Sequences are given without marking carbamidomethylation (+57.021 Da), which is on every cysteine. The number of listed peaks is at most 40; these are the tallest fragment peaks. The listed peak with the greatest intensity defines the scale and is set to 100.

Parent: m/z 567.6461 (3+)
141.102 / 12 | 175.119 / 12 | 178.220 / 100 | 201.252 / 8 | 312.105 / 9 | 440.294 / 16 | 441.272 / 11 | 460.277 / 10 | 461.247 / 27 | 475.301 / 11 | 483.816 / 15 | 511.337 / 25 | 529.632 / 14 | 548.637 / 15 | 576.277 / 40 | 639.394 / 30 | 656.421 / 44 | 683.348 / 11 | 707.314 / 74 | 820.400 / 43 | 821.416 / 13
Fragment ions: 175.119 y1 +R, 461.247 y4 +QAS, 576.277 y5 +D, 707.314 y6 +M, 820.400 y7 +L, 440.294 b4, 511.337 b5 +A, 639.394 b6 +Q, 441.272 b7²⁺ +K[GG]
Candidates:
  RLGLAQK[GG]LMDQASR (99%)
Mods: a diglycine remnant of ubiquitin on K7 | Formula: C70H125N25O22S | Precursor mass error: +0.8 ppm | Explained intensity: 52% | Bond coverage: 8 of 13 | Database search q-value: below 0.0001

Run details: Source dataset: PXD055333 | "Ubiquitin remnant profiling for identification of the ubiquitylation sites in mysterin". Organism: Homo sapiens. Sample details: strain: HEK293T; material: cells; genotype: mysterin RING finger mutant (H4014N) overexpression; extract: K-ε-GG ubiquitin remnant peptide enrichment. Enzyme used for proteolysis: trypsin. Mass spectrometer: Orbitrap Fusion Lumos. Fragmentation method: HCD.